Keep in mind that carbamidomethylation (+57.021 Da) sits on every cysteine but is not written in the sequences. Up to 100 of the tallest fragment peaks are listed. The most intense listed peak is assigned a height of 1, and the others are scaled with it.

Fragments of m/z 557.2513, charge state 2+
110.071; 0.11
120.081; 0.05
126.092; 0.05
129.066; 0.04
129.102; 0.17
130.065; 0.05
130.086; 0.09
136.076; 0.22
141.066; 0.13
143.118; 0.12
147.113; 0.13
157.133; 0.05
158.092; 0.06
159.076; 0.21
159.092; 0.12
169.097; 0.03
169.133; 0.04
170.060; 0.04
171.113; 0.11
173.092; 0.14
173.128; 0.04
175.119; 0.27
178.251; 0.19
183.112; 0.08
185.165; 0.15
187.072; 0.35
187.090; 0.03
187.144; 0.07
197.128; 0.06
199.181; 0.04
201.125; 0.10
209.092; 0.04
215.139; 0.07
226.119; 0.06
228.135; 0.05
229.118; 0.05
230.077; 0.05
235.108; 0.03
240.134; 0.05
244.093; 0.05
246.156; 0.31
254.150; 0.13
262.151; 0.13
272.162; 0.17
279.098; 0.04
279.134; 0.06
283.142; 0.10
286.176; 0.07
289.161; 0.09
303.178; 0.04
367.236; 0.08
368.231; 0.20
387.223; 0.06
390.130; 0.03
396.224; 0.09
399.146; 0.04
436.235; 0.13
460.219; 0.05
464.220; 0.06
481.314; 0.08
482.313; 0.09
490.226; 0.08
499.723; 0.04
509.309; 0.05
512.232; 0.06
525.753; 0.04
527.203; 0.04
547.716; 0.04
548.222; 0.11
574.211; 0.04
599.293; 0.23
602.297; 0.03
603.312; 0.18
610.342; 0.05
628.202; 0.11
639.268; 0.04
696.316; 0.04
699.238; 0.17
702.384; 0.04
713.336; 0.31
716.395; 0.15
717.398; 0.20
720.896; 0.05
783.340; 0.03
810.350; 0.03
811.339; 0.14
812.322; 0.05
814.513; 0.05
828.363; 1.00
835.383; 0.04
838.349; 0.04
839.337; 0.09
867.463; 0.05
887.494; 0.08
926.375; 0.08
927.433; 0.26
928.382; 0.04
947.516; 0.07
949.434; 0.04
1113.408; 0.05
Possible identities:
- GEVDNYFNR	0.99
Chemical formula: C48H68N14O17
Precursor error: -0.6 ppm
Intensity explained: 34%
Bonds covered: 7 of 8
Neutral mass: 1112.488 Da
Order not fixed by the main ion series: G1-E2
Assigned peaks: imm(F) 120.08 | imm(Y) 136.08 | y1-NH3 158.09 | a2 159.08 | y1 175.12 | b2 187.07 | y2 289.16 | y3 436.24 | y7^2+ 464.22 | y4 599.29 | y5-NH3 696.32 | y5 713.34 | y6-H2O 810.35 | y6-NH3 811.34 | y6 828.36 | y7 927.43

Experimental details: The sample was sourced from Moorella thermoacetica ATCC 39073. Experimental condition: strain: ATCC 39073. Digestion enzyme: trypsin. Precursors were fragmented using HCD; instrument: Orbitrap Fusion Lumos.